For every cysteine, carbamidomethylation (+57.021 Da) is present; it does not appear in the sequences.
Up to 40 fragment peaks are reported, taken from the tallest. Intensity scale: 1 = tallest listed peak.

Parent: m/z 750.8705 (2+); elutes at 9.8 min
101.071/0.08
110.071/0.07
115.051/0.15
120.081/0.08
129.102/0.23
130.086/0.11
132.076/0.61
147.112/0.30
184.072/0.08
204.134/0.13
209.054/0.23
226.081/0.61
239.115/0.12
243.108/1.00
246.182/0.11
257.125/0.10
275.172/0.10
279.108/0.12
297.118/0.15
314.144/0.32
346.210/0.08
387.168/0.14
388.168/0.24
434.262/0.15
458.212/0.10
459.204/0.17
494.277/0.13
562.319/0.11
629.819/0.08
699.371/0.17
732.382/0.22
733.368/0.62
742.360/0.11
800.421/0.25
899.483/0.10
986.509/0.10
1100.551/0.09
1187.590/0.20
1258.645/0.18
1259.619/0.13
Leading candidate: NQASNSVTHQSTVK [0.99]
Theoretical neutral mass: 1499.7328 Da; Precursor mass error: -4.3 ppm; Backbone bonds with an ion: 11 of 13; Observed mass: 1499.726 Da; Order not fixed by the main ion series: N1-Q2, S11-T12
Assigned peaks: 101.071 is imm. Q | 110.071 is imm. H | 129.102 is y1-H2O | 130.086 is y1-NH3 | 147.112 is y1 | 226.081 is b2-NH3 | 239.115 is internal-TH | 243.108 is b2 | 246.182 is y2 | 297.118 is b3-NH3 | 314.144 is b3 | 434.262 is y4 | 562.319 is y5 | 629.819 is y12++ | 699.371 is y6 | 742.360 is p-NH3++ | 800.421 is y7 | 899.483 is y8 | 986.509 is y9 | 1100.551 is y10 | 1187.590 is y11 | 1258.645 is y12

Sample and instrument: Cleavage enzyme: trypsin. Spectra were acquired by HCD fragmentation; the instrument was Q Exactive.